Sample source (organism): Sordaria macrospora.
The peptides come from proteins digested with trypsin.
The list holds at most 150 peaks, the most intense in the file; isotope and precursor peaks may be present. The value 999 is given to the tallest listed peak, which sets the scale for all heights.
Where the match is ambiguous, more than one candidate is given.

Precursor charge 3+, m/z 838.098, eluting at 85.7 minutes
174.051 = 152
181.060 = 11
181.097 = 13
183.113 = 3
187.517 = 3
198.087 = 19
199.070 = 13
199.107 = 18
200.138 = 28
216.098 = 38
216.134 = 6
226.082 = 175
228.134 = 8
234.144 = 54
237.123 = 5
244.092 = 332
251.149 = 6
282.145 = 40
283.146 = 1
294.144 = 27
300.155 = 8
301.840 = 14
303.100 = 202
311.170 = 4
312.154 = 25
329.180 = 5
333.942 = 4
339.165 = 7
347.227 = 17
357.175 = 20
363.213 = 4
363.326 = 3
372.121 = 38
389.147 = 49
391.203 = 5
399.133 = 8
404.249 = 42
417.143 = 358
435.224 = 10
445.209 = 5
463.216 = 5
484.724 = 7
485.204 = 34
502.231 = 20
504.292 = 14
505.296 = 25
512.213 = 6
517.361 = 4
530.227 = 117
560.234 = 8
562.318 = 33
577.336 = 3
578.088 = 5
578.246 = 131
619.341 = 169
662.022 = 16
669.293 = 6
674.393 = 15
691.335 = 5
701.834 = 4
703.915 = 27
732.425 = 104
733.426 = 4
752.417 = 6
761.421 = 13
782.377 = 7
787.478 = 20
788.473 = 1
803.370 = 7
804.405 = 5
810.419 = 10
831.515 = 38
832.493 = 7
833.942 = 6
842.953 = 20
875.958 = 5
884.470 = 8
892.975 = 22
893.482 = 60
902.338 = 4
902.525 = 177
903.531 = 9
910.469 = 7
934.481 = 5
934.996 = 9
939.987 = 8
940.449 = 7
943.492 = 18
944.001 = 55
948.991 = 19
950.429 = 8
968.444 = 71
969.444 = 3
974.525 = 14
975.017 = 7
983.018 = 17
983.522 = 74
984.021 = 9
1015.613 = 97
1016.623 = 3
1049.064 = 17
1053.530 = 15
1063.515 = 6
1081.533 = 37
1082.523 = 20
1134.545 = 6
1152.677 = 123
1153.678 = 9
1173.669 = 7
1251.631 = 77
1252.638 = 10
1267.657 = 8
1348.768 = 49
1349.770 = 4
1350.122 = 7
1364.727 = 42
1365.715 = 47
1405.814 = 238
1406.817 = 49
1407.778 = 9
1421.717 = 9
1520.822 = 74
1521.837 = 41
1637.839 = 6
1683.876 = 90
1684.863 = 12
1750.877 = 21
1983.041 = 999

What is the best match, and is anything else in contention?
[Acetyl]-MENLPTTYDGPVHIAVIGGTGLSK
P(correct): 99%
Lower-ranked matches: none

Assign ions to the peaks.
ion	m/z
y(2)	234.144
y(3)	347.227
y(4)	404.249
y(5)	505.296
y(6)	562.318
y(7)	619.341
y(8)	732.425
y(10)	902.525
y(11)	1015.613
y(12)	1152.677
y(15)	1405.814
y(16)	1520.822
y(18) 2+	892.975
y(19) 2+	943.492
y(20)	1983.041
b(2)	303.100
b(3)	417.143
b(4)	530.227
y(2)-H2O	216.134
y(16)-NH3 2+	752.417
y(17)-NH3 2+	833.942
y(18)-NH3 2+	884.470
y(19)-NH3 2+	934.996
y(20)-H2O 2+	983.018
y(20)-NH3 2+	983.522
b(3)-H2O	399.133
b(4)-H2O	512.213
a(3)	389.147
a(4)	502.231
PT-H2O internal	181.097
GGT-H2O internal	198.087
PT internal	199.107
NL-CO internal	200.138
GGT internal	216.098
EN-H2O internal	226.082
NL internal	228.134
EN internal	244.092
HI internal	251.149
PTT-H2O internal	282.145
PTT internal	300.155
IGGT internal	329.180
ENL-H2O internal	339.165
ENL internal	357.175
PTTY internal	463.216
PTTYD internal	578.246
PTT-H2O internal 13C	283.146
y(8) 13C	733.426
y(10) 13C	903.531
y(20)-NH3 2+ 13C	984.021
y(11) 13C	1016.623
y(12) 13C	1153.678
y(15) 13C	1406.817
y(16) 13C	1521.837